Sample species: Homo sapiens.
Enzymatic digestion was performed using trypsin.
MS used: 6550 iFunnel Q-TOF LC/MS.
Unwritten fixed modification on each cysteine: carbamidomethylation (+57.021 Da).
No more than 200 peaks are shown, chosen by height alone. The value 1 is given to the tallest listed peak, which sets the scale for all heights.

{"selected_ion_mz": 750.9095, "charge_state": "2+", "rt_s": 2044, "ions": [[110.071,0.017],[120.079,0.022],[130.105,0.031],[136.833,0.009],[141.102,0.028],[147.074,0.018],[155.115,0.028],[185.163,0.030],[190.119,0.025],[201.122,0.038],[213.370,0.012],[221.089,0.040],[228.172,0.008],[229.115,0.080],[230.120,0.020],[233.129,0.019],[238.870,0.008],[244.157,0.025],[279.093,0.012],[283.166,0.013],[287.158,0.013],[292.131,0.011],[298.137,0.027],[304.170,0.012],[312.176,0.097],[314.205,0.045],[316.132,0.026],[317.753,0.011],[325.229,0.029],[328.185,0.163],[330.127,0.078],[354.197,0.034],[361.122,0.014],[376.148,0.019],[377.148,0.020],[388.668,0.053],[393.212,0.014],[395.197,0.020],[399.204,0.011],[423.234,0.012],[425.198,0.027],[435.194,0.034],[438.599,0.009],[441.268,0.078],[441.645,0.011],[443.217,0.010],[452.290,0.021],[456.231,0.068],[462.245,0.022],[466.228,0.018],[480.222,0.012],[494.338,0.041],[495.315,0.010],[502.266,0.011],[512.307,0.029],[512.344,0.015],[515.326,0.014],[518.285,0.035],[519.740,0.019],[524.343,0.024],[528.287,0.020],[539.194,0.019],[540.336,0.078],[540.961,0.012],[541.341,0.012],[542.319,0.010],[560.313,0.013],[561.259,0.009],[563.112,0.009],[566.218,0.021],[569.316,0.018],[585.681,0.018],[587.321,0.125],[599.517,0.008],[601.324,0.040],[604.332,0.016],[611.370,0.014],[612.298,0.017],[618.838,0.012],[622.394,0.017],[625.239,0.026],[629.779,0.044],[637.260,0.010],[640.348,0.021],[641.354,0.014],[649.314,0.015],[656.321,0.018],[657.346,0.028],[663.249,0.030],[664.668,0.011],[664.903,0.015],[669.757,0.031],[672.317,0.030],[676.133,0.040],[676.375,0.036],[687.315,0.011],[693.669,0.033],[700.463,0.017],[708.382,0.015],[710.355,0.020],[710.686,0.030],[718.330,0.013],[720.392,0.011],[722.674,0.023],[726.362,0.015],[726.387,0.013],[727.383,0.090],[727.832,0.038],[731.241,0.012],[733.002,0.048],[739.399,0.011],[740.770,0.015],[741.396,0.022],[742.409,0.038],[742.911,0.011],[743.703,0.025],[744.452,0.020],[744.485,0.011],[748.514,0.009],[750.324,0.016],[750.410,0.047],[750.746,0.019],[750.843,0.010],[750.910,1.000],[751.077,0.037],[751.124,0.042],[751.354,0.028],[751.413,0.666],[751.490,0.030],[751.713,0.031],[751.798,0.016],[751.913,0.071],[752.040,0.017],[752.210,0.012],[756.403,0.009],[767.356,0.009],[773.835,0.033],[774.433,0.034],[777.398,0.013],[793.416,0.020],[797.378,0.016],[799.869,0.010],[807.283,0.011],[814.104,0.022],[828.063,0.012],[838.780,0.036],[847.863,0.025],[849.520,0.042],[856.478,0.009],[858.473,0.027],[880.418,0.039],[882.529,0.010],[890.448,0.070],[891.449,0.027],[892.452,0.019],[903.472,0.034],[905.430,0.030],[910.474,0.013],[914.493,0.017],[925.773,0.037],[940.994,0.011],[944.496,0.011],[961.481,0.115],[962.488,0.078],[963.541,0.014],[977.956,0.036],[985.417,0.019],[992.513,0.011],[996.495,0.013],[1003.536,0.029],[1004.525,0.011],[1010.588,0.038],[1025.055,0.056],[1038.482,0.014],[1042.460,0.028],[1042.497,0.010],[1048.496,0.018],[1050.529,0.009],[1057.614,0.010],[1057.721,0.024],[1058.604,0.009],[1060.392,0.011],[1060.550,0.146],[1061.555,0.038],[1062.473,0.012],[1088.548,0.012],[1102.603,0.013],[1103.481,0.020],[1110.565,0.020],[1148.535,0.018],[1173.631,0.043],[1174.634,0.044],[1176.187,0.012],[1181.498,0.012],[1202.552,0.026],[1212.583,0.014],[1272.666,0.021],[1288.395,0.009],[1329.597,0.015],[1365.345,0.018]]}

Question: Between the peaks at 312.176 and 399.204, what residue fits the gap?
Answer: The observed gap, 87.028, agrees with the residue mass of serine (S), 87.032.

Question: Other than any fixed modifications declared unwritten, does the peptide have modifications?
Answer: No modification to report.

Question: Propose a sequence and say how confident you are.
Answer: {"DIVLVAYSALGSHR": "99%"}

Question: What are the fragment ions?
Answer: [(110.071, "Imm-H"), (201.122, "a2+"), (229.115, "b2+"), (230.120, "b2+ isotope"), (312.176, "y2+"), (328.185, "b3+"), (399.204, "y3+"), (441.268, "b4+"), (456.231, "y4+"), (512.344, "a5+"), (540.336, "b5+"), (541.341, "b5+ isotope"), (569.316, "y5+"), (587.321, "y11++"), (611.370, "b6+"), (640.348, "y6+"), (641.354, "y6+ isotope"), (710.355, "y7-NH3+"), (727.383, "y7+"), (750.910, "precursor++"), (774.433, "b7+"), (890.448, "y8+"), (891.449, "y8+ isotope"), (892.452, "y8+ 2nd isotope"), (914.493, "b9-H2O+"), (961.481, "y9+"), (962.488, "y9+ isotope"), (1060.550, "y10+"), (1061.555, "y10+ isotope"), (1102.603, "b11+"), (1173.631, "y11+"), (1174.634, "y11+ isotope")]

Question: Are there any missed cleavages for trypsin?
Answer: None were missed.

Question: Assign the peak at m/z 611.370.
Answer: Assignment for m/z 611.370: b6+, i.e. the first 6 residues (DIVLVA), charge 1+.

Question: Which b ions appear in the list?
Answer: b2, b3, b4, b5, b6, b7 and b11.